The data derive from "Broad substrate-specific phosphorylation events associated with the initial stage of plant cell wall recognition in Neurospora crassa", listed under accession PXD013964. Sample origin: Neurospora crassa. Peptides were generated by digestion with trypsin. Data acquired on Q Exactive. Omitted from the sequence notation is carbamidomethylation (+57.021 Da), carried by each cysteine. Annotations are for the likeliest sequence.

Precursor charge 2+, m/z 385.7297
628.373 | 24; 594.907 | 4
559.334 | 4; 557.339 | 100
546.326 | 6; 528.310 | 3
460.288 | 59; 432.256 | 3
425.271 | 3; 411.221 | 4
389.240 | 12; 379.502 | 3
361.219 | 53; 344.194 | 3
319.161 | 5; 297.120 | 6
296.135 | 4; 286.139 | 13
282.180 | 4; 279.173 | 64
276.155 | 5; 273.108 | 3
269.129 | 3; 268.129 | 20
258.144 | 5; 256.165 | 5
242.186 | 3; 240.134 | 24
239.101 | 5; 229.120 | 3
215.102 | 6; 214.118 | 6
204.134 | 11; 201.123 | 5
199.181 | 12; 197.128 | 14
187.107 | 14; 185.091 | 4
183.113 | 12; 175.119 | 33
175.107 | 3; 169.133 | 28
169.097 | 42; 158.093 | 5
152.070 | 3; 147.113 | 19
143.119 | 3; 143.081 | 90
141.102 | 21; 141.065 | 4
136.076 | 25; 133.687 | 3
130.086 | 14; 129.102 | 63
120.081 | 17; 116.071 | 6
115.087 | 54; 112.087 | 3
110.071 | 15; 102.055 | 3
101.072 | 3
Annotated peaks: 175.119 is y1 +R; 361.219 is y3 +SV; 460.288 is y4 +V; 557.339 is y5 +P; 279.173 is y5(2+); 628.373 is y6 +A; 143.081 is b2 +AA; 214.118 is b3 +A; 158.093 is y1-NH3; 344.194 is y3-NH3; 115.087 is a2; 141.102 is internal AP-CO; 169.097 is internal AP; 169.133 is internal PV-CO; 187.107 is internal VS; 197.128 is internal PV; 240.134 is internal AAP; 112.087 is immonium R-NH3
Suggested sequence: AAAPVSVR, 99%
PTMs: none
Calculated monoisotopic mass: 769.4446 Da
Error: +0.3 ppm
Share of listed intensity explained: 64%
Bonds covered: 5 of 7
Source protein: Coronin (crn, Q7RXM4)
Position in protein: 482-489
Protein's organism: Neurospora crassa